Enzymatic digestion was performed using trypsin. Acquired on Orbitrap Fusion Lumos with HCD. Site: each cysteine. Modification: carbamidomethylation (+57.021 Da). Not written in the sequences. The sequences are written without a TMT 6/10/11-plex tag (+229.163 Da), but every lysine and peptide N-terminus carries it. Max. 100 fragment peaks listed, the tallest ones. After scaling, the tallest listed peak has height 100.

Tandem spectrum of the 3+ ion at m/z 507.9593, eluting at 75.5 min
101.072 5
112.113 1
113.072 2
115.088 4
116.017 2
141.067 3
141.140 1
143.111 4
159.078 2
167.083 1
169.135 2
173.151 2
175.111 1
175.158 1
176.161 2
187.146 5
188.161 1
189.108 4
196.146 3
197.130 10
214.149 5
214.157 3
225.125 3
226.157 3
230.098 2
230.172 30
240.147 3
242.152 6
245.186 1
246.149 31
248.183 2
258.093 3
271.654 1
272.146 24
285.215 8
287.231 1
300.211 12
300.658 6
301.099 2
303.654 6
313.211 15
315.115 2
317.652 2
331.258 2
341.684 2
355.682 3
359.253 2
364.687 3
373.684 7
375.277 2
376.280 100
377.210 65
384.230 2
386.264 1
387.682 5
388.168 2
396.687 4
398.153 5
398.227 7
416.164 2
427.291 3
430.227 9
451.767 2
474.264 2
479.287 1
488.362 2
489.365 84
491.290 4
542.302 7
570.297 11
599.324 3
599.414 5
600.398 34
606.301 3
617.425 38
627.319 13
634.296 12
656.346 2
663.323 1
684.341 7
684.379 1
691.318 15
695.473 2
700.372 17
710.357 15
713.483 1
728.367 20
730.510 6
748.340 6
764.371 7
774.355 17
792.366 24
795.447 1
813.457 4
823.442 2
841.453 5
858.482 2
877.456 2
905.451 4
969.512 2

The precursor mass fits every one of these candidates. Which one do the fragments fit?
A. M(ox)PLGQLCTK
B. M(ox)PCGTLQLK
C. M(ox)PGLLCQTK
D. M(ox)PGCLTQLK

B = M(ox)PCGTLQLK.

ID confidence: firm
What each peak is: y1 376.280, y2 489.365, y2++ 245.186, y3 617.425, y4 730.510, b1 377.210, b2 474.264, b3 634.296, b4 691.318, b5 792.366, b6 905.451, y1-NH3 359.253, y3-H2O 599.414, y3-NH3 600.398, y4-NH3 713.483, b3-CH4SO 570.297, b4-CH4SO 627.319, b5-CH4SO 728.367, b5-H2O 774.355, b6-CH4SO 841.453, b7-CH4SO 969.512, a3 606.301, a4 663.323, a5 764.371, a6 877.456, GT-H2O internal 141.067, GT internal 159.078, LQ-CO internal 214.157, PC-CO internal 230.098, LQ internal 242.152, PC internal 258.093, PCG internal 315.115, PCGT internal 416.164, imm Q 101.072, whole tag 230.172